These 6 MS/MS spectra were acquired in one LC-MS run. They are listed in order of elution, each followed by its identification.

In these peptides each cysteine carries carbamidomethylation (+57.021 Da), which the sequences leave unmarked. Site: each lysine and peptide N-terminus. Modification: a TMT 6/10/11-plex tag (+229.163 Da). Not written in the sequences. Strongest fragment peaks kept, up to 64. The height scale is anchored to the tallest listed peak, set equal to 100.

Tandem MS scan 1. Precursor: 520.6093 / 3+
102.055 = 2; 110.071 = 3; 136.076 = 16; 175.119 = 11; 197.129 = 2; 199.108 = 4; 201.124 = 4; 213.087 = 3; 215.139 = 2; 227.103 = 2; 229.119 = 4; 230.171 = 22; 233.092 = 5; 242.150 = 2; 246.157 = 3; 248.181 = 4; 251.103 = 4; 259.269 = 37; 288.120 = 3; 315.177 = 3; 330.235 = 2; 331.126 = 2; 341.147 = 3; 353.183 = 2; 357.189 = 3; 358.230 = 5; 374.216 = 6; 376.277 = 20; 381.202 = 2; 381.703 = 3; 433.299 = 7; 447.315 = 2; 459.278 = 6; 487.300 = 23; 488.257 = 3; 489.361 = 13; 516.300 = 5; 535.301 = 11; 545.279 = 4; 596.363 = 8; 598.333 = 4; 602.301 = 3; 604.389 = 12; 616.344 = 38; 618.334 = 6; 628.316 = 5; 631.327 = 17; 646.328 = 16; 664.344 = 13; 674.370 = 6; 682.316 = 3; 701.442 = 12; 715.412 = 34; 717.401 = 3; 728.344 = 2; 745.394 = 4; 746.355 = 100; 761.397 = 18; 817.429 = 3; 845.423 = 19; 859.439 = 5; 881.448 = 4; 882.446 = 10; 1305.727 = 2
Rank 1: GATGDDVVELQAR
How sure: high, 90%
Explained peaks:
102.055 = 2 (immonium E); 110.071 = 3 (n/a); 136.076 = 16 (n/a); 175.119 = 11 (y1); 197.129 = 2 (n/a); 199.108 = 4 (n/a); 201.124 = 4 (VE-CO internal); 213.087 = 3 (n/a); 215.139 = 2 (n/a); 227.103 = 2 (n/a); 229.119 = 4 (VE internal); 230.171 = 22 (cleaved tag); 233.092 = 5 (n/a); 242.150 = 2 (LQ internal); 246.157 = 3 (y2); 248.181 = 4 (n/a); 251.103 = 4 (n/a); 259.269 = 37 (n/a); 288.120 = 3 (n/a); 315.177 = 3 (n/a); 330.235 = 2 (a2); 331.126 = 2 (n/a); 341.147 = 3 (n/a); 353.183 = 2 (n/a); 357.189 = 3 (y3-NH3); 358.230 = 5 (b2); 374.216 = 6 (y3); 376.277 = 20 (n/a); 381.202 = 2 (n/a); 381.703 = 3 (n/a); 433.299 = 7 (n/a); 447.315 = 2 (n/a); 459.278 = 6 (b3); 487.300 = 23 (y4); 488.257 = 3 (n/a); 489.361 = 13 (n/a); 516.300 = 5 (b4); 535.301 = 11 (n/a); 545.279 = 4 (n/a); 596.363 = 8 (n/a); 598.333 = 4 (y5-H2O); 602.301 = 3 (n/a); 604.389 = 12 (n/a); 616.344 = 38 (y5); 618.334 = 6 (n/a); 628.316 = 5 (y12-H2O 2+); 631.327 = 17 (b5); 646.328 = 16 (n/a); 664.344 = 13 (n/a); 674.370 = 6 (n/a); 682.316 = 3 (n/a); 701.442 = 12 (n/a); 715.412 = 34 (y6); 717.401 = 3 (n/a); 728.344 = 2 (b6-H2O); 745.394 = 4 (n/a); 746.355 = 100 (b6); 761.397 = 18 (n/a); 817.429 = 3 (a7); 845.423 = 19 (b7); 859.439 = 5 (n/a); 881.448 = 4 (n/a); 882.446 = 10 (n/a); 1305.727 = 2 (n/a)

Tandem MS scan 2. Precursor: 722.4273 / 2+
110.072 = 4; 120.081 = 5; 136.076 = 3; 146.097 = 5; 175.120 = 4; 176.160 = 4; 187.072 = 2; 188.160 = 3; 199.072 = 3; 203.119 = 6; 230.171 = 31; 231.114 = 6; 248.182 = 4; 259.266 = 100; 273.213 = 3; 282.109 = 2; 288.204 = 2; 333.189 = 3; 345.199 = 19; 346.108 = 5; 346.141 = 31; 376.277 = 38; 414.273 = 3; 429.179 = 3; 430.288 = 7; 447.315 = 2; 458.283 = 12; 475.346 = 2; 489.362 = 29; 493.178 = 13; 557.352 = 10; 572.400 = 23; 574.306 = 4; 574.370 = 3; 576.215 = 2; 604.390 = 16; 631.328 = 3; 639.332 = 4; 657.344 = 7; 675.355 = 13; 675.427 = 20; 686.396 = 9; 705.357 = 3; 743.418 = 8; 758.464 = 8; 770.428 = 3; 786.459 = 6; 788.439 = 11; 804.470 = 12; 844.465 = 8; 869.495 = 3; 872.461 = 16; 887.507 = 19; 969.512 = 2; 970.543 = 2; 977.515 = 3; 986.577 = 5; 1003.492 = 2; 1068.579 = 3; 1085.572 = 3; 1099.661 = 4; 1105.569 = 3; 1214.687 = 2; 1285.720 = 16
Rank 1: DIVEGEPVK
How sure: very high, 99%
Explained peaks:
110.072 = 4 (n/a); 120.081 = 5 (n/a); 136.076 = 3 (n/a); 146.097 = 5 (n/a); 175.120 = 4 (n/a); 176.160 = 4 (n/a); 187.072 = 2 (n/a); 188.160 = 3 (n/a); 199.072 = 3 (n/a); 203.119 = 6 (n/a); 230.171 = 31 (cleaved tag); 231.114 = 6 (n/a); 248.182 = 4 (n/a); 259.266 = 100 (n/a); 273.213 = 3 (n/a); 282.109 = 2 (n/a); 288.204 = 2 (n/a); 333.189 = 3 (n/a); 345.199 = 19 (b1); 346.108 = 5 (n/a); 346.141 = 31 (n/a); 376.277 = 38 (y1); 414.273 = 3 (n/a); 429.179 = 3 (n/a); 430.288 = 7 (a2); 447.315 = 2 (n/a); 458.283 = 12 (b2); 475.346 = 2 (y2); 489.362 = 29 (n/a); 493.178 = 13 (n/a); 557.352 = 10 (b3); 572.400 = 23 (y3); 574.306 = 4 (n/a); 574.370 = 3 (n/a); 576.215 = 2 (n/a); 604.390 = 16 (n/a); 631.328 = 3 (n/a); 639.332 = 4 (n/a); 657.344 = 7 (n/a); 675.355 = 13 (n/a); 675.427 = 20 (n/a); 686.396 = 9 (b4); 705.357 = 3 (n/a); 743.418 = 8 (b5); 758.464 = 8 (y5); 770.428 = 3 (n/a); 786.459 = 6 (n/a); 788.439 = 11 (n/a); 804.470 = 12 (n/a); 844.465 = 8 (a6); 869.495 = 3 (y6-H2O); 872.461 = 16 (b6); 887.507 = 19 (y6); 969.512 = 2 (b7); 970.543 = 2 (n/a); 977.515 = 3 (n/a); 986.577 = 5 (y7); 1003.492 = 2 (n/a); 1068.579 = 3 (b8); 1085.572 = 3 (n/a); 1099.661 = 4 (y8); 1105.569 = 3 (n/a); 1214.687 = 2 (n/a); 1285.720 = 16 (n/a)

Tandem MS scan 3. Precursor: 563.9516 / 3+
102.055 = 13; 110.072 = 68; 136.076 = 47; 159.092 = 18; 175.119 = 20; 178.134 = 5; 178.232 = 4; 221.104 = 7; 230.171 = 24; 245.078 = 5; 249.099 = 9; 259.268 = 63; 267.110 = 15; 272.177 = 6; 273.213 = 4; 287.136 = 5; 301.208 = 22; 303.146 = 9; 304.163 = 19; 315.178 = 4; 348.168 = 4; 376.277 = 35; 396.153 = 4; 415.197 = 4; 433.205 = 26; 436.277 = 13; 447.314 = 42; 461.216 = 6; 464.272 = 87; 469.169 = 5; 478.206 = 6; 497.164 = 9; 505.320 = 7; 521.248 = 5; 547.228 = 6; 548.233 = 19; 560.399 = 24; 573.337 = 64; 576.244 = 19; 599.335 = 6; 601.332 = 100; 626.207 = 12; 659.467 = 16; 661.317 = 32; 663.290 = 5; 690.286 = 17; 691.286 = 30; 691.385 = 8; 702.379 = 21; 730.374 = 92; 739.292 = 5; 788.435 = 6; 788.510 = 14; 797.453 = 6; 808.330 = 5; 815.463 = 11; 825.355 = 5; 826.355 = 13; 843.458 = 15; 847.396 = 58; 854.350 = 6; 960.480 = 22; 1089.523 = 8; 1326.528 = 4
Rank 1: AYHEIWLDEER
How sure: very high, 99%
Explained peaks:
102.055 = 13 (immonium E); 110.072 = 68 (immonium H); 136.076 = 47 (immonium Y); 159.092 = 18 (immonium W); 175.119 = 20 (y1); 178.134 = 5 (n/a); 178.232 = 4 (n/a); 221.104 = 7 (n/a); 230.171 = 24 (cleaved tag); 245.078 = 5 (DE internal); 249.099 = 9 (HE-H2O internal); 259.268 = 63 (n/a); 267.110 = 15 (HE internal); 272.177 = 6 (n/a); 273.213 = 4 (a1); 287.136 = 5 (y2-NH3); 301.208 = 22 (b1); 303.146 = 9 (n/a); 304.163 = 19 (y2); 315.178 = 4 (n/a); 348.168 = 4 (n/a); 376.277 = 35 (n/a); 396.153 = 4 (n/a); 415.197 = 4 (y3-H2O); 433.205 = 26 (y3); 436.277 = 13 (a2); 447.314 = 42 (n/a); 461.216 = 6 (n/a); 464.272 = 87 (b2); 469.169 = 5 (n/a); 478.206 = 6 (n/a); 497.164 = 9 (n/a); 505.320 = 7 (n/a); 521.248 = 5 (n/a); 547.228 = 6 (n/a); 548.233 = 19 (y4); 560.399 = 24 (n/a); 573.337 = 64 (a3); 576.244 = 19 (n/a); 599.335 = 6 (n/a); 601.332 = 100 (b3); 626.207 = 12 (n/a); 659.467 = 16 (n/a); 661.317 = 32 (y5); 663.290 = 5 (n/a); 690.286 = 17 (n/a); 691.286 = 30 (n/a); 691.385 = 8 (n/a); 702.379 = 21 (a4); 730.374 = 92 (b4); 739.292 = 5 (n/a); 788.435 = 6 (n/a); 788.510 = 14 (n/a); 797.453 = 6 (n/a); 808.330 = 5 (n/a); 815.463 = 11 (a5); 825.355 = 5 (n/a); 826.355 = 13 (n/a); 843.458 = 15 (b5); 847.396 = 58 (y6); 854.350 = 6 (n/a); 960.480 = 22 (y7); 1089.523 = 8 (y8); 1326.528 = 4 (n/a)

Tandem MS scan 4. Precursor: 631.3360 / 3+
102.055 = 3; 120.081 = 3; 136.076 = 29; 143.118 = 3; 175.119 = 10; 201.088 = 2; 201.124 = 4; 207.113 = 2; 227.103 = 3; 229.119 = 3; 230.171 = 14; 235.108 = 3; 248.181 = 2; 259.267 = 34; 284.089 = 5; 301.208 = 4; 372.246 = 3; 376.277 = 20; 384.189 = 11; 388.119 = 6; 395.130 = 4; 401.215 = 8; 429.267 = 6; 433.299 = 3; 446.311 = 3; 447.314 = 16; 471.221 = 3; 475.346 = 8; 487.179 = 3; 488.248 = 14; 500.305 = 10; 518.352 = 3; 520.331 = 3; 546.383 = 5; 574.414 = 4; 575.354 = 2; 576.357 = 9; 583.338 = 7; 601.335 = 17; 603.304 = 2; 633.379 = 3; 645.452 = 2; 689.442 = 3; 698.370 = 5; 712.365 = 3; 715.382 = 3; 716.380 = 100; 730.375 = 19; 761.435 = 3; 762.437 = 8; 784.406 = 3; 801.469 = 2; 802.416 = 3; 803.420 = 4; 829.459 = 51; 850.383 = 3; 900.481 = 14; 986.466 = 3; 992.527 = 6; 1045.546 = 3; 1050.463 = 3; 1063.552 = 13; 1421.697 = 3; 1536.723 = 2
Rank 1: AAGATDIYAVELSPER
How sure: very high, 99%
Explained peaks:
102.055 = 3 (immonium E); 120.081 = 3 (n/a); 136.076 = 29 (immonium Y); 143.118 = 3 (n/a); 175.119 = 10 (y1); 201.088 = 2 (n/a); 201.124 = 4 (LS internal); 207.113 = 2 (YA-CO internal); 227.103 = 3 (PE internal); 229.119 = 3 (DI internal); 230.171 = 14 (cleaved tag); 235.108 = 3 (YA internal); 248.181 = 2 (n/a); 259.267 = 34 (n/a); 284.089 = 5 (n/a); 301.208 = 4 (b1); 372.246 = 3 (b2); 376.277 = 20 (n/a); 384.189 = 11 (y3-NH3); 388.119 = 6 (n/a); 395.130 = 4 (n/a); 401.215 = 8 (y3); 429.267 = 6 (b3); 433.299 = 3 (n/a); 446.311 = 3 (n/a); 447.314 = 16 (n/a); 471.221 = 3 (y4-NH3); 475.346 = 8 (n/a); 487.179 = 3 (n/a); 488.248 = 14 (y4); 500.305 = 10 (b4); 518.352 = 3 (n/a); 520.331 = 3 (n/a); 546.383 = 5 (n/a); 574.414 = 4 (n/a); 575.354 = 2 (n/a); 576.357 = 9 (n/a); 583.338 = 7 (b5-H2O); 601.335 = 17 (y5); 603.304 = 2 (n/a); 633.379 = 3 (n/a); 645.452 = 2 (n/a); 689.442 = 3 (n/a); 698.370 = 5 (b6-H2O); 712.365 = 3 (y6-H2O); 715.382 = 3 (n/a); 716.380 = 100 (b6); 730.375 = 19 (y6); 761.435 = 3 (n/a); 762.437 = 8 (n/a); 784.406 = 3 (n/a); 801.469 = 2 (a7); 802.416 = 3 (n/a); 803.420 = 4 (n/a); 829.459 = 51 (b7); 850.383 = 3 (n/a); 900.481 = 14 (y8); 986.466 = 3 (n/a); 992.527 = 6 (b8); 1045.546 = 3 (b9-H2O); 1050.463 = 3 (n/a); 1063.552 = 13 (n/a); 1421.697 = 3 (n/a); 1536.723 = 2 (n/a)

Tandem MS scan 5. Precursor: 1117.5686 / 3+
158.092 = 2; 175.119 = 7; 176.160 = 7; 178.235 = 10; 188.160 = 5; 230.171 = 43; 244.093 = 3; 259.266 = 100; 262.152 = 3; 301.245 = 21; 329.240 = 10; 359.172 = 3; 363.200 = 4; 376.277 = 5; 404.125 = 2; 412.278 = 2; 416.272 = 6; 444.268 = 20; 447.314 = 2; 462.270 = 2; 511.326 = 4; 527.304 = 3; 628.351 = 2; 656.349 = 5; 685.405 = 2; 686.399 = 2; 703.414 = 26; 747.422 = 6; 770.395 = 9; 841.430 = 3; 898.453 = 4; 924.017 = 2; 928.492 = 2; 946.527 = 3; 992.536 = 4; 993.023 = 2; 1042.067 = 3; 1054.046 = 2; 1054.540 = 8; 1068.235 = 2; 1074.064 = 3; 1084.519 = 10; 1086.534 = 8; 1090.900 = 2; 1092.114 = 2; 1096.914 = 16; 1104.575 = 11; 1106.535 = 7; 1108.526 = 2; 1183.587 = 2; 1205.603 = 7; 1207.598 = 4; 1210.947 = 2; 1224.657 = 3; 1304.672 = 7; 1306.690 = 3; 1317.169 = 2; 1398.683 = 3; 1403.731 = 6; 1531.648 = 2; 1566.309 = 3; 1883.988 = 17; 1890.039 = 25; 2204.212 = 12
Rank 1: VDM[Oxidation]ENAGADVVDKEVVVCQDQLVTSR
How sure: high, 90%
Explained peaks:
158.092 = 2 (y1-NH3); 175.119 = 7 (y1); 176.160 = 7 (n/a); 178.235 = 10 (n/a); 188.160 = 5 (n/a); 230.171 = 43 (cleaved tag); 244.093 = 3 (GAD internal); 259.266 = 100 (n/a); 262.152 = 3 (y2); 301.245 = 21 (a1); 329.240 = 10 (b1); 359.172 = 3 (n/a); 363.200 = 4 (y3); 376.277 = 5 (n/a); 404.125 = 2 (CQD internal); 412.278 = 2 (n/a); 416.272 = 6 (a2); 444.268 = 20 (b2); 447.314 = 2 (n/a); 462.270 = 2 (y4); 511.326 = 4 (n/a); 527.304 = 3 (b3-CH4SO); 628.351 = 2 (n/a); 656.349 = 5 (b4-CH4SO); 685.405 = 2 (y6-H2O); 686.399 = 2 (n/a); 703.414 = 26 (y6); 747.422 = 6 (n/a); 770.395 = 9 (b5-CH4SO); 841.430 = 3 (b6-CH4SO); 898.453 = 4 (b7-CH4SO); 924.017 = 2 (n/a); 928.492 = 2 (y8-H2O); 946.527 = 3 (n/a); 992.536 = 4 (n/a); 993.023 = 2 (n/a); 1042.067 = 3 (n/a); 1054.046 = 2 (n/a); 1054.540 = 8 (n/a); 1068.235 = 2 (n/a); 1074.064 = 3 (n/a); 1084.519 = 10 (b9-CH4SO); 1086.534 = 8 (n/a); 1090.900 = 2 (n/a); 1092.114 = 2 (n/a); 1096.914 = 16 (n/a); 1104.575 = 11 (n/a); 1106.535 = 7 (y9); 1108.526 = 2 (n/a); 1183.587 = 2 (b10-CH4SO); 1205.603 = 7 (y10); 1207.598 = 4 (n/a); 1210.947 = 2 (n/a); 1224.657 = 3 (n/a); 1304.672 = 7 (y11); 1306.690 = 3 (n/a); 1317.169 = 2 (n/a); 1398.683 = 3 (n/a); 1403.731 = 6 (y12); 1531.648 = 2 (n/a); 1566.309 = 3 (n/a); 1883.988 = 17 (b14-CH4SO); 1890.039 = 25 (y14); 2204.212 = 12 (n/a)

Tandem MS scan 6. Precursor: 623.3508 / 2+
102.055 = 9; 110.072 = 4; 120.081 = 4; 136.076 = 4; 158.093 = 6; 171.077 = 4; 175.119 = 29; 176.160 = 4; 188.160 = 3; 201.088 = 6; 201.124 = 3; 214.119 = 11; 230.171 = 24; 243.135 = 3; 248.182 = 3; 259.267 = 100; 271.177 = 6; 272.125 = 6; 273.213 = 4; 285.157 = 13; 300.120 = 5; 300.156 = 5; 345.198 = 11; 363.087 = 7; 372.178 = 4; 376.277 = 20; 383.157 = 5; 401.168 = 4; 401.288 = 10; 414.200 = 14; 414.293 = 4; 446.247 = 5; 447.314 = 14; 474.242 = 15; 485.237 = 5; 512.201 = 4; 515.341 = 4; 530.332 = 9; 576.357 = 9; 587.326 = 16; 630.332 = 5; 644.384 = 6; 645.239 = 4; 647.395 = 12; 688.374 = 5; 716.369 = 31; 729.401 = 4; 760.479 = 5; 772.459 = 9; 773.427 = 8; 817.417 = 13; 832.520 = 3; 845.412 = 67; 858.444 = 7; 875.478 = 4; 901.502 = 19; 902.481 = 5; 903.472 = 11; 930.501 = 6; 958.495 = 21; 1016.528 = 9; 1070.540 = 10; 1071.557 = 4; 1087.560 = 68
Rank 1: DELEELLR
How sure: high, 90%
Explained peaks:
102.055 = 9 (immonium E); 110.072 = 4 (n/a); 120.081 = 4 (n/a); 136.076 = 4 (n/a); 158.093 = 6 (y1-NH3); 171.077 = 4 (n/a); 175.119 = 29 (y1); 176.160 = 4 (n/a); 188.160 = 3 (n/a); 201.088 = 6 (n/a); 201.124 = 3 (n/a); 214.119 = 11 (n/a); 230.171 = 24 (cleaved tag); 243.135 = 3 (n/a); 248.182 = 3 (n/a); 259.267 = 100 (n/a); 271.177 = 6 (y2-NH3); 272.125 = 6 (n/a); 273.213 = 4 (n/a); 285.157 = 13 (n/a); 300.120 = 5 (n/a); 300.156 = 5 (n/a); 345.198 = 11 (b1); 363.087 = 7 (n/a); 372.178 = 4 (ELE internal); 376.277 = 20 (n/a); 383.157 = 5 (n/a); 401.168 = 4 (n/a); 401.288 = 10 (y3); 414.200 = 14 (n/a); 414.293 = 4 (n/a); 446.247 = 5 (a2); 447.314 = 14 (n/a); 474.242 = 15 (b2); 485.237 = 5 (n/a); 512.201 = 4 (n/a); 515.341 = 4 (n/a); 530.332 = 9 (y4); 576.357 = 9 (n/a); 587.326 = 16 (b3); 630.332 = 5 (n/a); 644.384 = 6 (n/a); 645.239 = 4 (n/a); 647.395 = 12 (n/a); 688.374 = 5 (a4); 716.369 = 31 (b4); 729.401 = 4 (n/a); 760.479 = 5 (n/a); 772.459 = 9 (y6); 773.427 = 8 (n/a); 817.417 = 13 (a5); 832.520 = 3 (n/a); 845.412 = 67 (b5); 858.444 = 7 (n/a); 875.478 = 4 (n/a); 901.502 = 19 (y7); 902.481 = 5 (n/a); 903.472 = 11 (n/a); 930.501 = 6 (a6); 958.495 = 21 (b6); 1016.528 = 9 (n/a); 1070.540 = 10 (n/a); 1071.557 = 4 (n/a); 1087.560 = 68 (n/a)

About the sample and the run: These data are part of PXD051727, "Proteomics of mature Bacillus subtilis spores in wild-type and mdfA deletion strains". The sample analysed here came from Bacillus subtilis PY79. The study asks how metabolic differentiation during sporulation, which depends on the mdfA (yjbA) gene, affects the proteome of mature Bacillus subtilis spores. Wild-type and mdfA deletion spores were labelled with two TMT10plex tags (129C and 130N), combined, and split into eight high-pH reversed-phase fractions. Conditions of this sample: strain: PY79; material: mature spores; extract: high pH reversed-phase peptide fraction; fraction: 1. The protease used was trypsin. Instrument for these spectra: Orbitrap Fusion.